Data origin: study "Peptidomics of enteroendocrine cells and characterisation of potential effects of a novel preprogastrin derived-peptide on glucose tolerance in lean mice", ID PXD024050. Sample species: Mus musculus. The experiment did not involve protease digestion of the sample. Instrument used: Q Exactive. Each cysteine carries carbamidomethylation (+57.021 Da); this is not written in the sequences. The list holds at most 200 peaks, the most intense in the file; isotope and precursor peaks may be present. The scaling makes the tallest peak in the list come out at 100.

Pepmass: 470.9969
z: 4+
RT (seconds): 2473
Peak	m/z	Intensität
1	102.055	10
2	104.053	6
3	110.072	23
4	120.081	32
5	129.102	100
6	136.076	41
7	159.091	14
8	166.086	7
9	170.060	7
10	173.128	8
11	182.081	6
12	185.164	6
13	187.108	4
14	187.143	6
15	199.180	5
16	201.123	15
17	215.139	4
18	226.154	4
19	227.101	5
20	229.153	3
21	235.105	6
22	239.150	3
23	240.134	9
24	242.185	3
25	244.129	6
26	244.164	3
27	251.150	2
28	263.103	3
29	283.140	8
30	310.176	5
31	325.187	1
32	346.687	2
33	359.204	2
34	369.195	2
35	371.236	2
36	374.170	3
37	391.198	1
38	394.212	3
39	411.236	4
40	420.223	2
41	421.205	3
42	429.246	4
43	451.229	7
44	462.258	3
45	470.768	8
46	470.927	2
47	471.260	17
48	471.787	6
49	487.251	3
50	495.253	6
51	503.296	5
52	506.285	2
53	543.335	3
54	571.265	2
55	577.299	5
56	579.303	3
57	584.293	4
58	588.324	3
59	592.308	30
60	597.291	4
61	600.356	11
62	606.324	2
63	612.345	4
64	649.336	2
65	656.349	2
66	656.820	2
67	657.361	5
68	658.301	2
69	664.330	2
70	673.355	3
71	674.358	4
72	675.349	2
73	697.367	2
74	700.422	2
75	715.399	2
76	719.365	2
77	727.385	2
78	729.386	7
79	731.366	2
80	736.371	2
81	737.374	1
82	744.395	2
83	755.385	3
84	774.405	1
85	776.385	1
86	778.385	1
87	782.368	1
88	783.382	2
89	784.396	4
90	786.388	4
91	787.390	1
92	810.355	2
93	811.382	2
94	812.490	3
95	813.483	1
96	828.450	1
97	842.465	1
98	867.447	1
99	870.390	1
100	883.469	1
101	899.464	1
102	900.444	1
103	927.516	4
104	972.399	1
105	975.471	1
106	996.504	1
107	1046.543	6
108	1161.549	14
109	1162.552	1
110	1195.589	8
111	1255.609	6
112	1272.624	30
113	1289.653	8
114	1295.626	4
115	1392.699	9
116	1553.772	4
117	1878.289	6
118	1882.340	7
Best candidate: KDFLKNHKYDPGQKY (prob. 99%)
Protein match: Gastricsin (Pgc, Q9D7R7)
Position in protein: 40-54
Observed mass: 1879.958 Da
Assigned peaks:
182.081	y1
310.176	y2
495.253	y4
592.308	y5
870.390	y7
244.129	b2
391.198	b3
883.469	b7
506.285	b8^2
1289.653	b10
786.388	b13^2
420.223	y3-18
421.205	y3-17
227.101	b2-17
374.170	b3-17
487.251	b4-17
729.386	b6-17
579.303	b9-17^2
1272.624	b10-17
1553.772	b13-18
283.140	internal PGQ
411.236	internal PGQK
503.296	internal FLKN
110.072	immonium H
120.081	immonium F
136.076	immonium Y